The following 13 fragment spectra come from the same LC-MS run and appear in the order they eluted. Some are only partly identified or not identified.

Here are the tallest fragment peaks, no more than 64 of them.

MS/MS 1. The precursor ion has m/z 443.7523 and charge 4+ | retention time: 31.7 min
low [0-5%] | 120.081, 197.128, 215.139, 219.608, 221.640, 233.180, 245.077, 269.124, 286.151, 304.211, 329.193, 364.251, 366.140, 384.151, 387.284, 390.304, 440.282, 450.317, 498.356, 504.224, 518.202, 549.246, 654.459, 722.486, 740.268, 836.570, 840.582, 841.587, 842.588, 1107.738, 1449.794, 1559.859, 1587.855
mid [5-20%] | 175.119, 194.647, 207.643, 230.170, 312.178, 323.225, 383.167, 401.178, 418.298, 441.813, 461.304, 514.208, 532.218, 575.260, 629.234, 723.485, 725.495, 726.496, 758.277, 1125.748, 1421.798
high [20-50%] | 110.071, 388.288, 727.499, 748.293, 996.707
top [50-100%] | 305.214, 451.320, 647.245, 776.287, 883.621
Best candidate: ERDMDELK[+304.2071]K[+304.2071] [firm, 99%]
Modifications: a TMTpro tag on K8 and a TMTpro tag on K9 | Calculated monoisotopic mass: 1770.9795 Da | Error: +0.3 ppm | Matched intensity: 65% | Bonds covered: 7 of 8 | Protein: Sodium/potassium-transporting ATPase subunit alpha-1 (Atp1a1, P06685) | Neutral mass: 1770.980 Da
Peaks accounted for: 245.077 -> internal-DE, 269.124 -> b2-NH3, 286.151 -> b2, 305.214 -> whole tag, 383.167 -> b3-H2O, 384.151 -> b3-NH3, 401.178 -> b3, 451.320 -> y1, 504.224 -> a4, 514.208 -> b4-H2O, 518.202 -> internal-RDMD, 532.218 -> b4, 629.234 -> b5-H2O, 647.245 -> b5, 748.293 -> a6, 758.277 -> b6-H2O, 776.287 -> b6, 883.621 -> y2, 996.707 -> y3, 1107.738 -> y4-H2O, 1125.748 -> y4

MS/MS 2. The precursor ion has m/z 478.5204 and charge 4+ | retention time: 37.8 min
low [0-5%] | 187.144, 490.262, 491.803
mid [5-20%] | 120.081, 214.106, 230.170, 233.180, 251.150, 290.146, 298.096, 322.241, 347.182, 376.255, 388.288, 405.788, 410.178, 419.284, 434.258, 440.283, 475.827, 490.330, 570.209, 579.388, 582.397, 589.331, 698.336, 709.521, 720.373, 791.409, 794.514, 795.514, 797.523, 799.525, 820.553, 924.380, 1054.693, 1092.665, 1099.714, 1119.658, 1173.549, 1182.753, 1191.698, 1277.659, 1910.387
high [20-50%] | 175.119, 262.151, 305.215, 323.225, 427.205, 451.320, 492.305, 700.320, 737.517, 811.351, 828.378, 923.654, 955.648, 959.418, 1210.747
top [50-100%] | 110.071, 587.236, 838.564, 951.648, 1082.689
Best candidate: [+304.2071]-K[+304.2071]TIMQLC[+57.0215]HDR selected as M+1 [firm, 99%]
Modifications: a TMTpro tag on the N-terminus, a TMTpro tag on K1 and carbamidomethylation on C7 | Calculated monoisotopic mass: 1909.0523 Da | Matched intensity: 65% | Bonds covered: 9 of 9 | Neutral mass: 1910.052 Da (M+1 peak)
Peaks accounted for: 110.071 -> H immonium, 175.119 -> y1, 214.106 -> y3(2+), 290.146 -> y2, 298.096 -> internal-C[+57.0215]H, 305.215 -> whole tag, 410.178 -> y3-NH3, 427.205 -> y3, 570.209 -> y4-NH3, 587.236 -> y4, 700.320 -> y5, 709.521 -> a1, 737.517 -> b1, 811.351 -> y6-NH3, 820.553 -> b2-H2O, 828.378 -> y6, 838.564 -> b2, 923.654 -> a3, 951.648 -> b3, 959.418 -> y7, 1054.693 -> a4, 1082.689 -> b4, 1173.549 -> y9, 1182.753 -> a5, 1210.747 -> b5

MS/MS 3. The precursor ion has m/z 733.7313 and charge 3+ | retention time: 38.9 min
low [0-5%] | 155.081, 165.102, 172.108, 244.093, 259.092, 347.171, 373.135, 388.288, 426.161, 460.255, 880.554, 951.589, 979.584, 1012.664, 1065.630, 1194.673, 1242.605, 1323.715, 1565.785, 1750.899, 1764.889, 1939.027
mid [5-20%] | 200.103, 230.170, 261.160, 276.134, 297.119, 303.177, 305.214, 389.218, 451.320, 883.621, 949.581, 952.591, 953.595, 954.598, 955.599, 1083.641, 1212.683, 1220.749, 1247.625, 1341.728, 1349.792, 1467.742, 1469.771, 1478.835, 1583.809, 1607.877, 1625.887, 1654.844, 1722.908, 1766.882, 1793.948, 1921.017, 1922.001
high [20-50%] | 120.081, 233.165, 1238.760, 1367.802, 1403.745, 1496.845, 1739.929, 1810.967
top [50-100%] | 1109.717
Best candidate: LFQANEEEEPEK[+304.2071]K[+304.2071] [firm, 99%]
Modifications: a TMTpro tag on K12 and a TMTpro tag on K13 | Calculated monoisotopic mass: 2198.1716 Da | Error: +0.2 ppm | Matched intensity: 66% | Bonds covered: 11 of 12 | Neutral mass: 2198.172 Da
Peaks accounted for: 120.081 -> F immonium, 172.108 -> internal-QA-CO, 200.103 -> internal-QA, 233.165 -> a2, 244.093 -> internal-NE, 259.092 -> internal-EE, 261.160 -> b2, 276.134 -> internal-FQ, 305.214 -> whole tag, 347.171 -> internal-FQA, 373.135 -> internal-NEE, 389.218 -> b3, 451.320 -> y1, 460.255 -> b4, 883.621 -> y2, 1012.664 -> y3, 1109.717 -> y4, 1220.749 -> y5-H2O, 1238.760 -> y5, 1349.792 -> y6-H2O, 1367.802 -> y6, 1478.835 -> y7-H2O, 1496.845 -> y7, 1607.877 -> y8-H2O, 1625.887 -> y8, 1722.908 -> y9-NH3, 1739.929 -> y9, 1793.948 -> y10-NH3, 1810.967 -> y10, 1921.017 -> y11-H2O, 1922.001 -> y11-NH3, 1939.027 -> y11

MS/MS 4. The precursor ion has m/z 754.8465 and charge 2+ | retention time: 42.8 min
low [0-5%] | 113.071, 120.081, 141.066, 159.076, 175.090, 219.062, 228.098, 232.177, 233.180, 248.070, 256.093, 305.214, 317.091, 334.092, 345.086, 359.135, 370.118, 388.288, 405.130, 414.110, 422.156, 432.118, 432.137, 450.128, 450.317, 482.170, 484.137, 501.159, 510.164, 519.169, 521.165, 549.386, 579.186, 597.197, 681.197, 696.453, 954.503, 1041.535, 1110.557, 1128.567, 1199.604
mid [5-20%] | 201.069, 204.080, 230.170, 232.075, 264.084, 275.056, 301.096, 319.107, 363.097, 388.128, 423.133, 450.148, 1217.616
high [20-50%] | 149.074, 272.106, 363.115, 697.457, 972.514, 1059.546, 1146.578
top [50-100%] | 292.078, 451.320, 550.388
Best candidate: MC[+57.0215]ASSC[+57.0215]DFVK[+304.2071] [firm, 99%]
Modifications: carbamidomethylation on C2, carbamidomethylation on C6 and a TMTpro tag on K10 | Calculated monoisotopic mass: 1507.6794 Da | Error: -0.6 ppm | Matched intensity: 72% | Bonds covered: 7 of 9 | Protein: Lymphocyte antigen 6H (Ly6h, F1LNW6) | Neutral mass: 1507.678 Da
Peaks accounted for: 120.081 -> F immonium, 141.066 -> internal-AS-H2O, 159.076 -> internal-AS, 204.080 -> internal-C[+57.0215]A-CO, 232.075 -> internal-C[+57.0215]A, 248.070 -> internal-SC[+57.0215], 264.084 -> a2, 292.078 -> b2, 301.096 -> internal-C[+57.0215]AS-H2O, 305.214 -> whole tag, 319.107 -> internal-C[+57.0215]AS, 345.086 -> internal-SC[+57.0215]D-H2O, 363.097 -> internal-SC[+57.0215]D, 363.115 -> b3, 422.156 -> a4, 423.133 -> internal-C[+57.0215]DF, 432.137 -> b4-H2O, 450.128 -> internal-SSC[+57.0215]D, 450.148 -> b4, 451.320 -> y1, 510.164 -> internal-SC[+57.0215]DF, 519.169 -> b5-H2O, 550.388 -> y2, 697.457 -> y3, 954.503 -> y5-H2O, 972.514 -> y5, 1041.535 -> y6-H2O, 1059.546 -> y6, 1128.567 -> y7-H2O, 1146.578 -> y7, 1199.604 -> y8-H2O, 1217.616 -> y8

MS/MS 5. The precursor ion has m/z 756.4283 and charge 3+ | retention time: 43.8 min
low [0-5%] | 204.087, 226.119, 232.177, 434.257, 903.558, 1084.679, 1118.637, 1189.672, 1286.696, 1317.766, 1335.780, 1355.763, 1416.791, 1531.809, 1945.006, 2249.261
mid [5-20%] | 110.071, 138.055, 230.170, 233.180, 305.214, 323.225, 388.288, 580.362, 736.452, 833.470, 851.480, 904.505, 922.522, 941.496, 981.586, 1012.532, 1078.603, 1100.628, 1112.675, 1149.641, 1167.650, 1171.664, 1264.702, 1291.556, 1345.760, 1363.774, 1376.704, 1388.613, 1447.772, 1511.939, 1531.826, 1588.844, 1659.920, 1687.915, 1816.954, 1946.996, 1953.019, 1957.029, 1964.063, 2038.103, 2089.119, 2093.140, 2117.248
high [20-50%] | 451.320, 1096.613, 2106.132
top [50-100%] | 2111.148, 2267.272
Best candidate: [+304.2071]-EK[+304.2071]DDAPVAD[-18.0106]GVEK[+304.2071] [fair, 75%]; something else [speculative, 25%]
Neutral mass: 2266.263 Da
Peaks accounted for: 305.214 -> whole tag, 434.257 -> b1, 451.320 -> y1, 580.362 -> y2, 736.452 -> y4, 833.470 -> y5, 904.505 -> y6, 981.586 -> b3, 1078.603 -> b4-H2O, 1096.613 -> b4, 1100.628 -> y8, 1149.641 -> b5-H2O, 1167.650 -> b5, 1171.664 -> y9, 1264.702 -> b6, 1286.696 -> y10, 1335.780 -> a7, 1345.760 -> b7-H2O, 1363.774 -> b7, 1416.791 -> b8-H2O, 1531.826 -> b9, 1588.844 -> b10, 1659.920 -> a11, 1687.915 -> b11, 1816.954 -> b12, 2267.272 -> precursor

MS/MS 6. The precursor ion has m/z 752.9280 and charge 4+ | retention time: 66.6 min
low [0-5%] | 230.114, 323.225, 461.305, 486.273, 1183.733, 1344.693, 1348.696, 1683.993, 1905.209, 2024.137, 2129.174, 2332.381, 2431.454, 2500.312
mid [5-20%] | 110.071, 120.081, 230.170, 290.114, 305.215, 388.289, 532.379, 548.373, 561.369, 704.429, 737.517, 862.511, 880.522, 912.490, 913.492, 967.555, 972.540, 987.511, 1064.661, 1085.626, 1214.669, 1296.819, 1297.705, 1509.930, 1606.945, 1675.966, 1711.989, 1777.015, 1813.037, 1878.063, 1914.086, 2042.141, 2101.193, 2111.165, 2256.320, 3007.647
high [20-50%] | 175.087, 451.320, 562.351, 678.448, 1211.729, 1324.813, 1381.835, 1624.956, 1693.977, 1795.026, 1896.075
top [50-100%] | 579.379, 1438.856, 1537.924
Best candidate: [+304.2071]-K[+304.2071]PTEFIGGVSSTTQSW[+15.9949]VQK[+304.2071] [good, 90%]
Modifications: a TMTpro tag on the N-terminus, a TMTpro tag on K1, oxidation on W16 and a TMTpro tag on K19 | Calculated monoisotopic mass: 3007.6800 Da | Error: +1.0 ppm | Matched intensity: 79% | Bonds covered: 16 of 18 | Neutral mass: 3007.683 Da
Peaks accounted for: 120.081 -> F immonium, 230.114 -> internal-TQ, 290.114 -> internal-SW[+15.9949], 305.215 -> whole tag, 451.320 -> y1, 561.369 -> y2-H2O, 562.351 -> y2-NH3, 579.379 -> y2, 678.448 -> y3, 737.517 -> b1, 862.511 -> y4-H2O, 880.522 -> y4, 967.555 -> y5, 1064.661 -> b4, 1183.733 -> a5, 1211.729 -> b5, 1296.819 -> a6, 1297.705 -> y8, 1324.813 -> b6, 1381.835 -> b7, 1438.856 -> b8, 1509.930 -> a9, 1537.924 -> b9, 1606.945 -> b10-H2O, 1624.956 -> b10, 1683.993 -> a11, 1693.977 -> b11-H2O, 1711.989 -> b11, 1795.026 -> b12-H2O, 1813.037 -> b12, 1896.075 -> b13-H2O, 1914.086 -> b13, 2024.137 -> b14-H2O, 2042.141 -> b14, 2101.193 -> a15, 2111.165 -> b15-H2O, 2129.174 -> b15

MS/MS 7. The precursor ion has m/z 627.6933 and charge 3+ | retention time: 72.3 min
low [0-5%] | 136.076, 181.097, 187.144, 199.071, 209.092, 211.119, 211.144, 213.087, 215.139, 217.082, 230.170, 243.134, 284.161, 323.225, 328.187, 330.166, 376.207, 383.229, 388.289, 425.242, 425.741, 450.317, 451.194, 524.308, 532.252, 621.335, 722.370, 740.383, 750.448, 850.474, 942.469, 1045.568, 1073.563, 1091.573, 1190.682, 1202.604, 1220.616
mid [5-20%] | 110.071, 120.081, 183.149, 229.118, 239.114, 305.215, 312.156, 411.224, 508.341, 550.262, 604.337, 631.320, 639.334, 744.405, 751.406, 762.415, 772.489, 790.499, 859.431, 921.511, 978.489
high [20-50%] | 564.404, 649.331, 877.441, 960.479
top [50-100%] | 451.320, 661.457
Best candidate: HTPDVVLDTLEPLK[+304.2071] [firm, 99%]
Modifications: a TMTpro tag on K14 | Calculated monoisotopic mass: 1880.0580 Da | Error: +0.1 ppm | Matched intensity: 84% | Bonds covered: 11 of 13 | Neutral mass: 1880.058 Da
Peaks accounted for: 110.071 -> H immonium, 183.149 -> internal-PL-CO, 187.144 -> internal-TL-CO, 199.071 -> internal-DT-H2O, 211.119 -> a2, 211.144 -> internal-PL, 213.087 -> internal-PD, 215.139 -> internal-TL, 217.082 -> internal-DT, 229.118 -> internal-LD, 239.114 -> b2, 243.134 -> internal-LE, 305.215 -> whole tag, 312.156 -> internal-PDV, 328.187 -> internal-VLD, 330.166 -> internal-LDT, 411.224 -> internal-PDVV, 451.194 -> b4, 451.320 -> y1, 524.308 -> internal-PDVVL, 532.252 -> b5-H2O, 550.262 -> b5, 564.404 -> y2, 621.335 -> a6, 631.320 -> b6-H2O, 639.334 -> internal-PDVVLD, 649.331 -> b6, 661.457 -> y3, 744.405 -> b7-H2O, 762.415 -> b7, 772.489 -> y4-H2O, 790.499 -> y4, 859.431 -> b8-H2O, 877.441 -> b8, 960.479 -> b9-H2O, 978.489 -> b9, 1073.563 -> b10-H2O, 1091.573 -> b10, 1202.604 -> b11-H2O, 1220.616 -> b11

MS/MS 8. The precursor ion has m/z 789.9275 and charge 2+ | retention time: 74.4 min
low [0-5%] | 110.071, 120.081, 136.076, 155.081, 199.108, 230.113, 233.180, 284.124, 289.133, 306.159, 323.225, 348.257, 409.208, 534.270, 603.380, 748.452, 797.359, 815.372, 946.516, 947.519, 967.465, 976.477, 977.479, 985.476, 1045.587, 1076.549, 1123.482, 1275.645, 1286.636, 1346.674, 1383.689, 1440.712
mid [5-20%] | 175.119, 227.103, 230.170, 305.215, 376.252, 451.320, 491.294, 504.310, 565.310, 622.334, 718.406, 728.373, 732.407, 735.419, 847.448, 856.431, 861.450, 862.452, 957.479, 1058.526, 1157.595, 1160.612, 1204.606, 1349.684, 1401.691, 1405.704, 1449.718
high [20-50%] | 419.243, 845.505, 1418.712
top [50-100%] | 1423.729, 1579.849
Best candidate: [+304.2071]-AQVDEVVDIMR [firm, 99%]
Modifications: a TMTpro tag on the N-terminus | Calculated monoisotopic mass: 1577.8408 Da | Error: -0.2 ppm | Matched intensity: 24% | Bonds covered: 10 of 10 | Protein: Vesicle-associated membrane protein 2 (Vamp2, P63045) | Neutral mass: 1577.840 Da | Specificity: one end was not made by the enzyme
Peaks accounted for: 175.119 -> y1, 289.133 -> y2-NH3, 305.215 -> whole tag, 306.159 -> y2, 348.257 -> a1, 376.252 -> b1, 419.243 -> y3, 504.310 -> b2, 534.270 -> y4, 603.380 -> b3, 718.406 -> b4, 732.407 -> y6, 847.448 -> b5, 861.450 -> y7, 946.516 -> b6, 947.519 -> b6 isotope, 976.477 -> y8, 1045.587 -> b7, 1058.526 -> y9-NH3, 1160.612 -> b8

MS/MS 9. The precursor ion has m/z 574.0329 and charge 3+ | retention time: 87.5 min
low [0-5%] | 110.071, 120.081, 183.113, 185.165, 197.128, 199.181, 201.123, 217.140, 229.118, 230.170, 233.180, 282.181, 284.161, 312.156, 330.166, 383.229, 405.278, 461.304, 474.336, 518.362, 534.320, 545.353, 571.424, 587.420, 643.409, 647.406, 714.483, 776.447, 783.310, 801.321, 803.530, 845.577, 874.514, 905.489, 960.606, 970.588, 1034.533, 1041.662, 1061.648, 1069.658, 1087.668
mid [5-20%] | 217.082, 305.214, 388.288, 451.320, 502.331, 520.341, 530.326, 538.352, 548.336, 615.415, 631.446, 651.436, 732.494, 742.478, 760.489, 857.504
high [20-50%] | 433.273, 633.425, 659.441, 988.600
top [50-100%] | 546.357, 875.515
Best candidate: [+304.2071]-QLITDLVIS[-18.0106]K[+304.2071] [good, 90%]
Modifications: a TMTpro tag on the N-terminus, dehydration on S9 and a TMTpro tag on K10 | Calculated monoisotopic mass: 1719.0792 Da | Error: -1.3 ppm | Matched intensity: 82% | Bonds covered: 9 of 9 | Protein: Synapsin-2 (Syn2, Q63537) | Neutral mass: 1719.077 Da
Peaks accounted for: 183.113 -> internal-IS[-18.0106], 201.123 -> internal-DL-CO, 217.082 -> internal-TD, 229.118 -> internal-DL, 282.181 -> internal-VIS[-18.0106], 305.214 -> whole tag, 312.156 -> internal-ITD-H2O, 330.166 -> internal-ITD, 405.278 -> a1, 433.273 -> b1, 451.320 -> y1, 502.331 -> y2-H2O, 518.362 -> a2, 520.341 -> y2, 546.357 -> b2, 615.415 -> y3-H2O, 631.446 -> a3, 633.425 -> y3, 659.441 -> b3, 714.483 -> y4-H2O, 732.494 -> y4, 742.478 -> b4-H2O, 760.489 -> b4, 845.577 -> y5, 857.504 -> b5-H2O, 875.515 -> b5, 960.606 -> y6, 970.588 -> b6-H2O, 988.600 -> b6, 1061.648 -> y7, 1069.658 -> b7-H2O, 1087.668 -> b7

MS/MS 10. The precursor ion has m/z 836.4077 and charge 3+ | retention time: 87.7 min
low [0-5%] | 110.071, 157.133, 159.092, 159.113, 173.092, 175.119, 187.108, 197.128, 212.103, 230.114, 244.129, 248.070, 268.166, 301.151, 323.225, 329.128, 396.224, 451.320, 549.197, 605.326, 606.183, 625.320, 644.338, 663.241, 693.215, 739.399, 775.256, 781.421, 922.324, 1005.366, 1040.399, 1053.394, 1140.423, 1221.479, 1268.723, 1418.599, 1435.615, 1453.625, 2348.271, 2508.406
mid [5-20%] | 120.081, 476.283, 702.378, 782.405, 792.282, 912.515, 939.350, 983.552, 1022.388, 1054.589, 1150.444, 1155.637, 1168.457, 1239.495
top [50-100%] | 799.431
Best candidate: VSC[+57.0215]SDNEFTQALTAAIPPESLTR [firm, 99%]
Modifications: carbamidomethylation on C3 | Calculated monoisotopic mass: 2506.2010 Da | Error: +0.1 ppm | Matched intensity: 89% | Bonds covered: 17 of 22 | Protein: MICOS complex subunit Mic60 (Immt, Q3KR86) | Neutral mass: 2506.201 Da
Peaks accounted for: 120.081 -> F immonium, 159.113 -> a2, 173.092 -> internal-TA, 175.119 -> y1, 187.108 -> b2, 212.103 -> internal-TQ-H2O, 230.114 -> internal-TQ, 244.129 -> internal-TAA, 248.070 -> internal-SC[+57.0215], 301.151 -> internal-TQA, 329.128 -> b3-H2O, 476.283 -> y4, 549.197 -> b5, 605.326 -> y5, 625.320 -> internal-PPESLT, 663.241 -> b6, 702.378 -> y6, 775.256 -> b7-NH3, 781.421 -> y7-H2O, 782.405 -> y7-NH3, 792.282 -> b7, 799.431 -> y7, 912.515 -> y8, 922.324 -> b8-NH3, 939.350 -> b8, 983.552 -> y9, 1022.388 -> b9-H2O, 1040.399 -> b9, 1054.589 -> y10, 1150.444 -> b10-H2O, 1155.637 -> y11, 1168.457 -> b10, 1221.479 -> b11-H2O, 1239.495 -> b11, 1268.723 -> y12, 1435.615 -> b13-H2O, 1453.625 -> b13

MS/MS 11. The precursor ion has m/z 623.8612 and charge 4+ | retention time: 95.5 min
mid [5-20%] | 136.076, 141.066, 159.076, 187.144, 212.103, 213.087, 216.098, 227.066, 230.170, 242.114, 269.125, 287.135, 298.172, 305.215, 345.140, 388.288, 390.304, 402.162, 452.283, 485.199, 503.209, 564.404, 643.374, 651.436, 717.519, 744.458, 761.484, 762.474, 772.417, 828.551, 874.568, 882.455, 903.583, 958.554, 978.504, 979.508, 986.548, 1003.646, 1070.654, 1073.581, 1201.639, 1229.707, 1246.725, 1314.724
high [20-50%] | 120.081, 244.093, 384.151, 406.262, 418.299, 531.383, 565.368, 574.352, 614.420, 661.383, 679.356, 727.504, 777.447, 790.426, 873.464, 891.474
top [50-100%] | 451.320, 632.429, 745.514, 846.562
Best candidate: [+304.2071]-TPASETLS[-18.0106]QLGQTLQSLK[+304.2071] [speculative, 35%]; [+304.2071]-TPASETLSQLGQTLQS[-18.0106]LK[+304.2071] [speculative, 15%]; [+304.2071]-TPASETLSQLGQT[-18.0106]LQSLK[+304.2071] [speculative, 10%]; something else [tentative, 40%]
Neutral mass: 2491.416 Da
Peaks accounted for (first sequence): 269.125 -> internal-GQT-H2O, 287.135 -> internal-GQT, 305.215 -> whole tag, 406.262 -> b1, 451.320 -> y1, 564.404 -> y2, 574.352 -> b3, 643.374 -> b4-H2O, 651.436 -> y3, 661.383 -> b4, 761.484 -> y4-H2O, 762.474 -> y4-NH3, 772.417 -> b5-H2O, 790.426 -> b5, 873.464 -> b6-H2O, 874.568 -> y5-H2O, 891.474 -> b6, 986.548 -> b7-H2O, 1073.581 -> b8, 1201.639 -> b9, 1314.724 -> b10

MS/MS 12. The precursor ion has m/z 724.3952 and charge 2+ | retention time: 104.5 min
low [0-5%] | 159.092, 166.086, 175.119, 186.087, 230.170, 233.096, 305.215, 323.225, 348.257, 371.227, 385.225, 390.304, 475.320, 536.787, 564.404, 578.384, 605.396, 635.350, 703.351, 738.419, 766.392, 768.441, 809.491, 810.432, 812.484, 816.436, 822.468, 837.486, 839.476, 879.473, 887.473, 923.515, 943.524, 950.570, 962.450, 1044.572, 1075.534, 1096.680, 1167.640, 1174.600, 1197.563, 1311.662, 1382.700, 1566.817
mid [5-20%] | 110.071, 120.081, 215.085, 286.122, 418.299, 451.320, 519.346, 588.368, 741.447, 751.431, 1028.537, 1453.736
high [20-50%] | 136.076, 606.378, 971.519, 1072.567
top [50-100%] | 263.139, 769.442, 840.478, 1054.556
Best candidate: [+304.2071]-LTSYAMTIPF [firm, 99%]
Modifications: a TMTpro tag on the N-terminus | Calculated monoisotopic mass: 1446.7753 Da | Error: +0.4 ppm | Matched intensity: 81% | Bonds covered: 9 of 9 | Protein: Trifunctional enzyme subunit alpha, mitochondrial (Hadha, Q64428) | Neutral mass: 1446.776 Da | Specificity: one end was not made by the enzyme
Peaks accounted for: 120.081 -> F immonium, 136.076 -> Y immonium, 166.086 -> y1, 215.085 -> internal-MT-H2O, 233.096 -> internal-MT, 263.139 -> y2, 305.215 -> whole tag, 390.304 -> a1, 418.299 -> b1, 519.346 -> b2, 578.384 -> a3, 588.368 -> b3-H2O, 606.378 -> b3, 741.447 -> a4, 751.431 -> b4-H2O, 769.442 -> b4, 812.484 -> a5, 822.468 -> b5-H2O, 840.478 -> b5, 943.524 -> a6, 971.519 -> b6, 1044.572 -> a7, 1054.556 -> b7-H2O, 1072.567 -> b7, 1167.640 -> b8-H2O

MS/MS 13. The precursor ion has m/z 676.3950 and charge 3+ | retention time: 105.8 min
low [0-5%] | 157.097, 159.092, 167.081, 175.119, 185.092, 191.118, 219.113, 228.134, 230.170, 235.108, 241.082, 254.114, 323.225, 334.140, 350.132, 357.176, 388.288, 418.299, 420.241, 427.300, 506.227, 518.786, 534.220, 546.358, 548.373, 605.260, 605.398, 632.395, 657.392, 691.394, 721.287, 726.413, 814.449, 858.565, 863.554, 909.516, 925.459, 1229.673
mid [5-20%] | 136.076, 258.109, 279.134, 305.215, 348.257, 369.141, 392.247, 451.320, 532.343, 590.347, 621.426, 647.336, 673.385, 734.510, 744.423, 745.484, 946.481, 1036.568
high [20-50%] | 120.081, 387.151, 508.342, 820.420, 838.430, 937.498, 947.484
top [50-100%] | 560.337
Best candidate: [+304.2071]-N[+0.9840]GLTM[+15.9949]VVQELLGK[+304.2071] [firm, 99%]
Modifications: a TMTpro tag on the N-terminus, deamidation on N1, oxidation on M5 and a TMTpro tag on K13 | Calculated monoisotopic mass: 2026.1630 Da | Error: +0.1 ppm | Matched intensity: 39% | Bonds covered: 11 of 12 | Neutral mass: 2026.163 Da
Peaks accounted for: 305.215 -> whole tag, 357.176 -> internal-VQE, 392.247 -> a1, 420.241 -> b1, 451.320 -> y1, 508.342 -> y2, 590.347 -> b3, 621.426 -> y3, 673.385 -> b4-H2O, 691.394 -> b4, 734.510 -> y4, 820.420 -> b5-H2O, 838.430 -> b5, 863.554 -> y5, 937.498 -> b6, 1036.568 -> b7, 1229.673 -> b9-CH4SO

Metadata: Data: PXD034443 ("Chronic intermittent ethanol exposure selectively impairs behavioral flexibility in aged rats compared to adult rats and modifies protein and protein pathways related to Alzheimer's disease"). Taxon: Rattus norvegicus. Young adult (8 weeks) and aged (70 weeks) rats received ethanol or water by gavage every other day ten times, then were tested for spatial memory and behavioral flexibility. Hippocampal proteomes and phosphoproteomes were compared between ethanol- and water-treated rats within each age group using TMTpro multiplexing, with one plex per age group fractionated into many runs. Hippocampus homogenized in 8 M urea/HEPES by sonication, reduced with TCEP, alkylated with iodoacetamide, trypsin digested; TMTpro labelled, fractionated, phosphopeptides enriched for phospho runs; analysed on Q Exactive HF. Conditions of this sample: material: hippocampus; time: young adult (8 weeks old at start); tmt mix: ethanol gavage and water gavage rats; fraction: 16. Protease: trypsin. Source instrument: Q Exactive HF.